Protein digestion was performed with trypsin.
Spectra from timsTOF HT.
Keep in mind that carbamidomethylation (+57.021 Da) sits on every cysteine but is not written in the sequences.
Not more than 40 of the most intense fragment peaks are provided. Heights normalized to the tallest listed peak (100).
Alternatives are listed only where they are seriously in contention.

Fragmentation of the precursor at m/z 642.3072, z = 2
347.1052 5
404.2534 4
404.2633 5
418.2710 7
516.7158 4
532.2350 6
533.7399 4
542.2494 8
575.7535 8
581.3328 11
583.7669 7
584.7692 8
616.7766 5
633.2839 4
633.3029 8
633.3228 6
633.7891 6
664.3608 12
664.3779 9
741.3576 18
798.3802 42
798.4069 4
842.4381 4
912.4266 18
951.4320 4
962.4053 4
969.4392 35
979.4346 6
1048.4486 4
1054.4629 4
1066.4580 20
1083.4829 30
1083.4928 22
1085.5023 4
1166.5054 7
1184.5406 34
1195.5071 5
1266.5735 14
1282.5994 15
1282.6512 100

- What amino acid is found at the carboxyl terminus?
  K, lysine.

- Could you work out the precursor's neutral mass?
  1282.600 Da, which is the difference m/z − 1.00728 multiplied by 2.

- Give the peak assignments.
  y_7 798.3802
y_9 969.4392
y_11 1184.5406
y_10 1083.4928
b_10 1066.4580
y_8 912.4266
y_6 741.3576
y_5 581.3328
prec-H2O^2+ 633.3029
y_10^2+ 542.2494
y_11-H2O 1166.5054
y_4 418.2710
y_11-H2O^2+ 583.7669
prec-NH3^2+ 633.7891
y_9-H2O 951.4320
y_10-NH3^2+ 533.7399
b_10-H2O 1048.4486

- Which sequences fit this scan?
  1) VTNGNGCYSIAK (99%)

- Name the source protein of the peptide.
  L-type lectin-like domain-containing protein (D1631_02100, A0A3M7TBH6), residues 504 to 515; the same sequence is also encoded elsewhere (other genes: 1).

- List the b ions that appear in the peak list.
  b10.

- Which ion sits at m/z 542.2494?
  Assignment for m/z 542.2494: y_10^2+, i.e. the last 10 residues (NGNGCYSIAK), charge 2+.

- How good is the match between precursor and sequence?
  Calculation gives m/z 642.3061, hence an error of +1.8 ppm.